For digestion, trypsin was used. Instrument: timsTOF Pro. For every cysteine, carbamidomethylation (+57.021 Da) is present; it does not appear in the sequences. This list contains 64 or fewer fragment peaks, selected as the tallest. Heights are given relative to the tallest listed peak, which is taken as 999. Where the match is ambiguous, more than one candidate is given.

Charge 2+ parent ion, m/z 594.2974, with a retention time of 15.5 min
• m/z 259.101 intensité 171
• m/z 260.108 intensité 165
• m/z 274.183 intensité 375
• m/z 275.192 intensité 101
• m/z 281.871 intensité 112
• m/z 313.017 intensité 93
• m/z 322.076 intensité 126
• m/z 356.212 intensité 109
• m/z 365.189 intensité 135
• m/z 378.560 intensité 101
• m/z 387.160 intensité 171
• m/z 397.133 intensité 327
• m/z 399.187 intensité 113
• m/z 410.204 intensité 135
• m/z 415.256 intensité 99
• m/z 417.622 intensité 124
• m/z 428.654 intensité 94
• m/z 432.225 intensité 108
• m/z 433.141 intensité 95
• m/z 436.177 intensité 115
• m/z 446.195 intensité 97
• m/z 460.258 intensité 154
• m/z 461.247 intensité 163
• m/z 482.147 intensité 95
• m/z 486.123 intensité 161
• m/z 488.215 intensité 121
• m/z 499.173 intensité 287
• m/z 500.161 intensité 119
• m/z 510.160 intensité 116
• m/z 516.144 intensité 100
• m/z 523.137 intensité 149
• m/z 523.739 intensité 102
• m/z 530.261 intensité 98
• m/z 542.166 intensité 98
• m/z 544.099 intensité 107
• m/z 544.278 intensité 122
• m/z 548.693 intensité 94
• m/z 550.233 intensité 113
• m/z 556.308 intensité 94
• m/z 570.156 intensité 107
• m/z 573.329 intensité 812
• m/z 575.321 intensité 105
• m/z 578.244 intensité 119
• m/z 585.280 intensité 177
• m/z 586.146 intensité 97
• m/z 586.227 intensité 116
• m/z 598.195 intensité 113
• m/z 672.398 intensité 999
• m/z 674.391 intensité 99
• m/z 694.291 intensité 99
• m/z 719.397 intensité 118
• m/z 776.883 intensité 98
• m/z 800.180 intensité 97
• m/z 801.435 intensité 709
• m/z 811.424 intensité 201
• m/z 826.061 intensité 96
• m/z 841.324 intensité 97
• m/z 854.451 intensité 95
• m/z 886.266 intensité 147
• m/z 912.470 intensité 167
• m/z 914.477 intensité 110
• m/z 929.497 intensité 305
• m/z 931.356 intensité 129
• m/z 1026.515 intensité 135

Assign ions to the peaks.
ion	m/z
b3	259.101
y2	274.183
b4	387.160
b5-NH3	499.173
y5-NH3	556.308
y5	573.329
y6	672.398
y7	801.435
y8-NH3	912.470
y8	929.497
y9-NH3	1026.515

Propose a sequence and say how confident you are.
SGNQEVLADVR
Estimated confidence: 99%
Not ruled out: none in contention

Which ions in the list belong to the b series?
b3 and b4.

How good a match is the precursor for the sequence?
The error is -11.8 ppm relative to the theoretical m/z of 594.3044.